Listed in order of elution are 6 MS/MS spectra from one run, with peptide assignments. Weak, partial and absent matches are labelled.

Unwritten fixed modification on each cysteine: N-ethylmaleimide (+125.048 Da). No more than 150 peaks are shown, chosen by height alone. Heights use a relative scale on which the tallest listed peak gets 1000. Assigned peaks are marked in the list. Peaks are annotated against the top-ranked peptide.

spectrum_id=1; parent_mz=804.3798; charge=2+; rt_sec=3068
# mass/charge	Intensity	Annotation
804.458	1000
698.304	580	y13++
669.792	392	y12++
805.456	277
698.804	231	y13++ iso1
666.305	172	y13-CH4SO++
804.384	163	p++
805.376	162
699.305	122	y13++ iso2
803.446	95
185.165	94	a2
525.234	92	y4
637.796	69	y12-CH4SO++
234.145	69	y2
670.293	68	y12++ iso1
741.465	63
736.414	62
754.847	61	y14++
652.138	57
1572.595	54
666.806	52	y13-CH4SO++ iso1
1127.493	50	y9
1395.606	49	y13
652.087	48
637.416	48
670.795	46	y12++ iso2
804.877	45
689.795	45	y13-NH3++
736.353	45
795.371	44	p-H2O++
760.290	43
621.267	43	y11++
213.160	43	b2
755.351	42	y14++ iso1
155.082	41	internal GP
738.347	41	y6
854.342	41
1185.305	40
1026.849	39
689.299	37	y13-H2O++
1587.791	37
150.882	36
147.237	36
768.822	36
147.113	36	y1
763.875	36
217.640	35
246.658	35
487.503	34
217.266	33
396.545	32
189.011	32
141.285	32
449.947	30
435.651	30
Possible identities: {"VIGPGGM[Oxidation]NQNVM[Dioxidation]QSK": "high, 90%"}

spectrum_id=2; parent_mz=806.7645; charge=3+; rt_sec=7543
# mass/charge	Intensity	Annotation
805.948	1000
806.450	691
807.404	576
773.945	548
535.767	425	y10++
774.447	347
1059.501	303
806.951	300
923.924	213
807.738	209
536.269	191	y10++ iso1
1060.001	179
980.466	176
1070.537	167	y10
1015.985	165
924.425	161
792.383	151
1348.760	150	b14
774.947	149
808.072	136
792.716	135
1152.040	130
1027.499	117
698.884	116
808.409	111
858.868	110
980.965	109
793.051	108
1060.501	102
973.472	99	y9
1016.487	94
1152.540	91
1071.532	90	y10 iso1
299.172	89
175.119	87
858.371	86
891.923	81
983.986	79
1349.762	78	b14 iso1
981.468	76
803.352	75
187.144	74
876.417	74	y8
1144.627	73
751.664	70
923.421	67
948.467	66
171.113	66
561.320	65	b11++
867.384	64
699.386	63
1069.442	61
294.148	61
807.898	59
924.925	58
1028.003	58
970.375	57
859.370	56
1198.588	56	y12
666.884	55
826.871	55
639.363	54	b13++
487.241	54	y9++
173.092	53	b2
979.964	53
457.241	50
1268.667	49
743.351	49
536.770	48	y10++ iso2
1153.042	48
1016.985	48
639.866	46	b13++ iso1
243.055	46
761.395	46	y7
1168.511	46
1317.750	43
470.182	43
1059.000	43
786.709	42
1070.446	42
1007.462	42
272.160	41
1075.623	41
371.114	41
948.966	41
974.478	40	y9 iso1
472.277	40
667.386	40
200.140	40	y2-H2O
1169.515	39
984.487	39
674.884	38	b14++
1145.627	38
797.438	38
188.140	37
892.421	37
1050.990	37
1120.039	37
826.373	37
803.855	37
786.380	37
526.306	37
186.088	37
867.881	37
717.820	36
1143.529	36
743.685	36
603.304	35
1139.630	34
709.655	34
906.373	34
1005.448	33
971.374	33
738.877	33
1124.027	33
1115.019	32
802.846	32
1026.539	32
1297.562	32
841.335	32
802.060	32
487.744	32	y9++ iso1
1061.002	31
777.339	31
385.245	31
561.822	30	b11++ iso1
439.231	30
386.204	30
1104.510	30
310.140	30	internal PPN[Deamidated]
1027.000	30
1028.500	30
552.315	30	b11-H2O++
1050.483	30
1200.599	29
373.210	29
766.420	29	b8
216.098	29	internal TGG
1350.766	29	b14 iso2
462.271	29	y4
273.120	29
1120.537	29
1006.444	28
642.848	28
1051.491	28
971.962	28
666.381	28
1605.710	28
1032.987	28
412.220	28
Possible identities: {"TATGGKLHIIEVGAPPN[Deamidated]GNQPFAK": "high, 90%"}

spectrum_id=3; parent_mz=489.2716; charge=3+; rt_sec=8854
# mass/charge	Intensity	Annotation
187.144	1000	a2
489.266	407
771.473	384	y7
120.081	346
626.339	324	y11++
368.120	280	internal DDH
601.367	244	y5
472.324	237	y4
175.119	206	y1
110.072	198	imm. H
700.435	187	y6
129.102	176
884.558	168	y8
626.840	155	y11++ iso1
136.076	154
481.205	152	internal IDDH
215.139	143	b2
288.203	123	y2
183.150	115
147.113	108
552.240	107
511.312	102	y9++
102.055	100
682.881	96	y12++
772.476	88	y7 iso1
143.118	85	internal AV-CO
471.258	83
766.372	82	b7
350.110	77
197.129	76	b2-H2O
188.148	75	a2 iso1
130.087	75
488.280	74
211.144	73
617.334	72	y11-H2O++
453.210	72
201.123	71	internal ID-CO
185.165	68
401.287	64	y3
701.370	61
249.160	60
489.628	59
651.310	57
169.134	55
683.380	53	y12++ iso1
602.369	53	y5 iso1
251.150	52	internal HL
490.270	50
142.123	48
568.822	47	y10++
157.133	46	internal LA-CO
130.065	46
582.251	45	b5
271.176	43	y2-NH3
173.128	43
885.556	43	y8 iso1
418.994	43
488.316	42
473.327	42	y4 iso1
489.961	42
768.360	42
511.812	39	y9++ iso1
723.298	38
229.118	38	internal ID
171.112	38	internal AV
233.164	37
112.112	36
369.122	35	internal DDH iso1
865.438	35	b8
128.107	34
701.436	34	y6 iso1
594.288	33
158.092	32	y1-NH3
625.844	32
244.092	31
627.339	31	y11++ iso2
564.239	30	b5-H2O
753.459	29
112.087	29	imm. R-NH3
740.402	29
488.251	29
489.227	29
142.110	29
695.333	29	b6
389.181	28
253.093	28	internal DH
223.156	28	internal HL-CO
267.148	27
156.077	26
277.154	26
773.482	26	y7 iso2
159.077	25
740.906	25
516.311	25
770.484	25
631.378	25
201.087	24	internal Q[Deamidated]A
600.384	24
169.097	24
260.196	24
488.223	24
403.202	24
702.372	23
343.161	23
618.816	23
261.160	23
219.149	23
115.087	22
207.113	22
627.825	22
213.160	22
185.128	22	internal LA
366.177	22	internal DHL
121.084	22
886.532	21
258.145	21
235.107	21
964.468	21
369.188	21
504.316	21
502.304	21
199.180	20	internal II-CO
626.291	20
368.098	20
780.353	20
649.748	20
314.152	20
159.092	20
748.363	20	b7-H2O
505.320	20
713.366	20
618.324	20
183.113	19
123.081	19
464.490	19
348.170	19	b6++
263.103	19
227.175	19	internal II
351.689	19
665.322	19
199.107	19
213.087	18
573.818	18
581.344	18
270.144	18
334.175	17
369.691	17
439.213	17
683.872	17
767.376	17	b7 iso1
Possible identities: {"TIDDHLAVQ[Deamidated]AIIR": "very high, 99%"}

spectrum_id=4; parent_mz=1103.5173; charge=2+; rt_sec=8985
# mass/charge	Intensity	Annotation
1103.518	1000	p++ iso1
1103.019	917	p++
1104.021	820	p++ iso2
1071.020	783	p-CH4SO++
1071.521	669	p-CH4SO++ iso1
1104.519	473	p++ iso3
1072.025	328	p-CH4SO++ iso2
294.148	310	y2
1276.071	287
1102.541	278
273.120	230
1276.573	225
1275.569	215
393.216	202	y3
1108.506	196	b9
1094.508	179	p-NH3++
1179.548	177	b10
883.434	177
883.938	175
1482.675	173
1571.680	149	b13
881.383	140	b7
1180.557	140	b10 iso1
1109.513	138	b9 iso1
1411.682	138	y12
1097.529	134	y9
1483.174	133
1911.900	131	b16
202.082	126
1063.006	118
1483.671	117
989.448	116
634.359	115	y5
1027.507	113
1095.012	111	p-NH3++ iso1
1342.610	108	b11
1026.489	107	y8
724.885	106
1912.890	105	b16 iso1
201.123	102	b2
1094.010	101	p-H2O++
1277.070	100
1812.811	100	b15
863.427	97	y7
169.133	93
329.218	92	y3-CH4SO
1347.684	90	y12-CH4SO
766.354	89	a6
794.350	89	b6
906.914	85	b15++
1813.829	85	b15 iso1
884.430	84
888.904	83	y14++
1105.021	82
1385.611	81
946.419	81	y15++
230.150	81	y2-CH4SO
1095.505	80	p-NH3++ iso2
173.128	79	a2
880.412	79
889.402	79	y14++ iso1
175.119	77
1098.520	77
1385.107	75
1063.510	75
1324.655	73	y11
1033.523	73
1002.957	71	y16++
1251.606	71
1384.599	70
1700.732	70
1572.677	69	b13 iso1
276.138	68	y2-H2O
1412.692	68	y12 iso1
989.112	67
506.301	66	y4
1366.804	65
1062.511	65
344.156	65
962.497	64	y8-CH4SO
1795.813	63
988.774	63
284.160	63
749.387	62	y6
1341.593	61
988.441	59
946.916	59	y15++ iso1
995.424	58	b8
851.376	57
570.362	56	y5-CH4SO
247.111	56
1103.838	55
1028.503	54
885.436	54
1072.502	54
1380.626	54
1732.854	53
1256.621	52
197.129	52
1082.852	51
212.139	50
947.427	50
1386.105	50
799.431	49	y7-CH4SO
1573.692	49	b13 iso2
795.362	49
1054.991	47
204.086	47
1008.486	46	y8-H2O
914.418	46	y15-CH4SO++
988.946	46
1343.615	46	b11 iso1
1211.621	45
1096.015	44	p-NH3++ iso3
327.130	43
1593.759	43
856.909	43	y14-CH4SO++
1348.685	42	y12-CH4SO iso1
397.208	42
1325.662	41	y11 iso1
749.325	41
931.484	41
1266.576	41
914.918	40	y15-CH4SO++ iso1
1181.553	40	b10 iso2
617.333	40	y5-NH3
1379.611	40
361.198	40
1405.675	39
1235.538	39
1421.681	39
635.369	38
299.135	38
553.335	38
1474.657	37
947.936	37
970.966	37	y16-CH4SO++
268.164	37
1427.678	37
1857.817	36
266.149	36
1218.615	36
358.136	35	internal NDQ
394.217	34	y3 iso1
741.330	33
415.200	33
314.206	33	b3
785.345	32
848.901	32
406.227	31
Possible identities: {"SLIDCHSNLAYNDQLVM[Oxidation]K picked at isotope +1": "very high, 99%"}

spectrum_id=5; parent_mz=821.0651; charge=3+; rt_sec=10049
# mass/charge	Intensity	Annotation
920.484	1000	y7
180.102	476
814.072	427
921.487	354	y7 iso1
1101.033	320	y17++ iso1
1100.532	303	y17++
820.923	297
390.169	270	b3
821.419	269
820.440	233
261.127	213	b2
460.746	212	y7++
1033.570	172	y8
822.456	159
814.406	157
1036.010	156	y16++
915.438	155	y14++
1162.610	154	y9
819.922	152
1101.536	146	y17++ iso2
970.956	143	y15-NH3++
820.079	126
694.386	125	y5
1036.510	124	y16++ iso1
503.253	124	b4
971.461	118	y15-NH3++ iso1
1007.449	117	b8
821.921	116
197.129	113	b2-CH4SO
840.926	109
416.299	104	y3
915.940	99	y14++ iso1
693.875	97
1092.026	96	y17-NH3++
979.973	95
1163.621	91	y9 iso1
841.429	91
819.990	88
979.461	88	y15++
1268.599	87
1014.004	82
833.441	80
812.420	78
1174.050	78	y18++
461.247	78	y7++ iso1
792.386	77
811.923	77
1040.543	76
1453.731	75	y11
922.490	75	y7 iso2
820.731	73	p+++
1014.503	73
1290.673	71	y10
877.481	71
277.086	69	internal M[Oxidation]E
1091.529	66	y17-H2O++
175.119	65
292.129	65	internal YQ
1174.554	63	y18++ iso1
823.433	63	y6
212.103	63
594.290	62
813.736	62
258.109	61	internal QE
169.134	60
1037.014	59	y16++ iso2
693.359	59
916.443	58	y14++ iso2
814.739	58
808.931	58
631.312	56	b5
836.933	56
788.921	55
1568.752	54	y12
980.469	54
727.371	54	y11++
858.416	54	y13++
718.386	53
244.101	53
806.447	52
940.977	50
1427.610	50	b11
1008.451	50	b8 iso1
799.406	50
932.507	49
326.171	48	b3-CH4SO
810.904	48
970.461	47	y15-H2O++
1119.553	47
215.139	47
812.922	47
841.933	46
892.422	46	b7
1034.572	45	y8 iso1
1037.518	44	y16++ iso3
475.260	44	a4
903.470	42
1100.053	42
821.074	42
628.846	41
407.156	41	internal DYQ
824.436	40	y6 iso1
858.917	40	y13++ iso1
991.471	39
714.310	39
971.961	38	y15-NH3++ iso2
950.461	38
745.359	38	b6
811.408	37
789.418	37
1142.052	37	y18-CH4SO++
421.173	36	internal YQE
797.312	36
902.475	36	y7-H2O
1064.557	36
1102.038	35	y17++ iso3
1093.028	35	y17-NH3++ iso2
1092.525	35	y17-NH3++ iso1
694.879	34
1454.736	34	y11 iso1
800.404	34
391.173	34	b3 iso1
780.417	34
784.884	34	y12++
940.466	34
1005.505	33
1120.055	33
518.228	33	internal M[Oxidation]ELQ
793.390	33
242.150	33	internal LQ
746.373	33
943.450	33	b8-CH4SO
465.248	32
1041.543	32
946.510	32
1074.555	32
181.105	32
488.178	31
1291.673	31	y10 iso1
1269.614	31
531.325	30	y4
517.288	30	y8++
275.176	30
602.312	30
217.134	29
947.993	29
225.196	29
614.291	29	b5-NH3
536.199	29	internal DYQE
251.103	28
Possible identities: {"IM[Oxidation]ELQNFDYQELPEYDRLK picked at isotope +1": "very high, 99%"}

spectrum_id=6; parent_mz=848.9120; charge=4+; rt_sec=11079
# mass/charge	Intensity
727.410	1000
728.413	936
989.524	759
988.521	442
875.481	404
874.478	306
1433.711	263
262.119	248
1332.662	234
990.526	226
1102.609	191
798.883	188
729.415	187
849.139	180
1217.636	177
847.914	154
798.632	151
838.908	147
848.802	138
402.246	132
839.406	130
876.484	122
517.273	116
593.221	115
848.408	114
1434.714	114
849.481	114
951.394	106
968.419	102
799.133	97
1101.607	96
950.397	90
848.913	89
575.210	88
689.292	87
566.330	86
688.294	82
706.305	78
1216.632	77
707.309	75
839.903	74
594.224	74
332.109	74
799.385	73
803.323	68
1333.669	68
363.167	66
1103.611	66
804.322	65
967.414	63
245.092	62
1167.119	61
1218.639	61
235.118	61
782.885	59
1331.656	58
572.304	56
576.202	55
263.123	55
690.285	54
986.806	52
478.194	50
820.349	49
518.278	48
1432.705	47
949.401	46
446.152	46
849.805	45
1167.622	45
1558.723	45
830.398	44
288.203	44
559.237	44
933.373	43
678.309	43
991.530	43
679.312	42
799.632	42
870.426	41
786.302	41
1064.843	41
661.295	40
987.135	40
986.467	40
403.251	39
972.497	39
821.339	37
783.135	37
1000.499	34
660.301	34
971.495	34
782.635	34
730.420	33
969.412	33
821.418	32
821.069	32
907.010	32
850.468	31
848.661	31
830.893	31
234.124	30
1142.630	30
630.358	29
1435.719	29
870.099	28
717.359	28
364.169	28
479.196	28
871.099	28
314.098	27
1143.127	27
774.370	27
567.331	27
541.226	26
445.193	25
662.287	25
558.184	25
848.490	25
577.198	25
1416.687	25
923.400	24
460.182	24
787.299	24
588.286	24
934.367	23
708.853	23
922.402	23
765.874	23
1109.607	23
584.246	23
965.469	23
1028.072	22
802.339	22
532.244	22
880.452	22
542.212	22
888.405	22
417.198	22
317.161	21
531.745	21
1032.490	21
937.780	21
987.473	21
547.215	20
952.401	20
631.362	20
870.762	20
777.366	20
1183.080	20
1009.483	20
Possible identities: no peptide assigned

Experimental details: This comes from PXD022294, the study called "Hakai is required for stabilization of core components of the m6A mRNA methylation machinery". The biological source of the sample is Drosophila melanogaster. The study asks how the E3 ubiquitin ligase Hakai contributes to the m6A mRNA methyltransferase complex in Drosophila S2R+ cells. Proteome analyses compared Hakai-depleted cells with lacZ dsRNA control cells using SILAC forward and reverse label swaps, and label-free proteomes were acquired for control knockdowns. Digestion protease: trypsin. Peptides were fragmented with HCD and the spectra were recorded on Q Exactive Plus.